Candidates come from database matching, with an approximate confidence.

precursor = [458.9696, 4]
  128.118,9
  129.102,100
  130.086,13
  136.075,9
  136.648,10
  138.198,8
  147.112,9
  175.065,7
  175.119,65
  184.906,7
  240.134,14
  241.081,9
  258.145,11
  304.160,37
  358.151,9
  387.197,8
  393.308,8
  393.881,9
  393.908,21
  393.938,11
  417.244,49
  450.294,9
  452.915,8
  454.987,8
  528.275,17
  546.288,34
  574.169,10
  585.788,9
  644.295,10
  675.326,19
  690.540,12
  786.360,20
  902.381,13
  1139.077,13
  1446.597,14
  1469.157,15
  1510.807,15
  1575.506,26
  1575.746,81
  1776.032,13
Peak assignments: 175.119 is y1, 304.160 is y2, 387.197 is b3, 417.244 is y3, 528.275 is y4-H2O, 546.288 is y4, 585.788 is y9-H2O++, 644.295 is b10++, 675.326 is y5, 786.360 is y6-NH3, 902.381 is b7
Top candidate: TEREEQEKQEEIER, 99%
Formula: C73H121N23O32
Theoretical neutral mass: 1831.8548 Da
Error: -3.0 ppm
Bond coverage: 7 of 13
Protein: Ubx6(Yeast)-related (G4VBJ2)
Species: Schistosoma mansoni

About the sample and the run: organism=Schistosoma mansoni. Sample details: material: esophageal fragment of adult worm; time: adult, 45 days after mouse infection. Digestion: trypsin. MS instrument: Q Exactive HF.